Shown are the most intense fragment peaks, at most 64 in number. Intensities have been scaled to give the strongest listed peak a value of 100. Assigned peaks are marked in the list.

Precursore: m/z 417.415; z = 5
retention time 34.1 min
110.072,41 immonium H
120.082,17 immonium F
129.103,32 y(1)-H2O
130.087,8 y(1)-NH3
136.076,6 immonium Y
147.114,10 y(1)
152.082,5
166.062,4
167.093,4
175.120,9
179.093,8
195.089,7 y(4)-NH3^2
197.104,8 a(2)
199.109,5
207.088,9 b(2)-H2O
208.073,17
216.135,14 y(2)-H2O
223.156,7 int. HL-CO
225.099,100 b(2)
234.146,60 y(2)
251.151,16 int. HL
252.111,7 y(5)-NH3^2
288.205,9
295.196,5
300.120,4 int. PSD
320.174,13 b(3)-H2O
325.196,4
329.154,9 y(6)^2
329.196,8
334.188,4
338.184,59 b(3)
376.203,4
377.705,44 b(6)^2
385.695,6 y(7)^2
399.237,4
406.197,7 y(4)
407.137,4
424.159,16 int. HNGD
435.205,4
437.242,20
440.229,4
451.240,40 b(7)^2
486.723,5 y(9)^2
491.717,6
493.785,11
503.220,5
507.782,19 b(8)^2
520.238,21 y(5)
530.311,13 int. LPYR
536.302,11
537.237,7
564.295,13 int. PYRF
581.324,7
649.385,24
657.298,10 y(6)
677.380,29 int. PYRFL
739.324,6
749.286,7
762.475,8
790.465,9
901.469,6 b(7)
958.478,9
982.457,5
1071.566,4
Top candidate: SHLPYRFLPSDLHNGDSK, 0.99
Mods: none
Formula: C93H139N27O28
Calculated monoisotopic mass: 2082.0283 Da
Matched intensity: 73%
Bonds covered: 12 of 17
Protein's organism: Homo sapiens
Observed mass: 2082.039 Da

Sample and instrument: The sample comes from Homo sapiens. Protein cleavage by trypsin. The technique used to fragment the peptides was HCD.